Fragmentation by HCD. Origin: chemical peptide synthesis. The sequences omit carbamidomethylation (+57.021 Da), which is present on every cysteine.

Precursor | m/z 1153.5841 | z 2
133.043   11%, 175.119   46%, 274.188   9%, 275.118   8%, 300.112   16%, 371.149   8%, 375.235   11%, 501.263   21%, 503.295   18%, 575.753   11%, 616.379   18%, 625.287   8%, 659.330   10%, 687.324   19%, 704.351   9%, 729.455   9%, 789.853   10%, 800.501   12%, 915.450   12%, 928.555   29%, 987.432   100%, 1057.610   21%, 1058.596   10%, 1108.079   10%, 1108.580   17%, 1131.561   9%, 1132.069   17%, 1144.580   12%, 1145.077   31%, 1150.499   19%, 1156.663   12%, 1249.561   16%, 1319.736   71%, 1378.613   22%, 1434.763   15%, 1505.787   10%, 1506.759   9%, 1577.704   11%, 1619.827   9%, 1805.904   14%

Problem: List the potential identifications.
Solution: IACRGENADYVEQAIIQTVR
Confidence: firm
Not ruled out: n/a

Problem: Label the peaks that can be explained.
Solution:
133.043: imm(C(cam))
175.119: y1
274.188: y2
375.235: y3
501.263: b4
503.295: y4
575.753: b10(2+)
616.379: y5
625.287: b11(2+)
659.330: a6
687.324: b6
729.455: y6
800.501: y7
928.555: y8
987.432: b9
1057.610: y9
1144.580: parent-18(2+)
1145.077: parent-17(2+)
1150.499: b10
1156.663: y10
1249.561: b11
1319.736: y11
1378.613: b12
1434.763: y12
1505.787: y13
1577.704: b14
1619.827: y14
1805.904: y16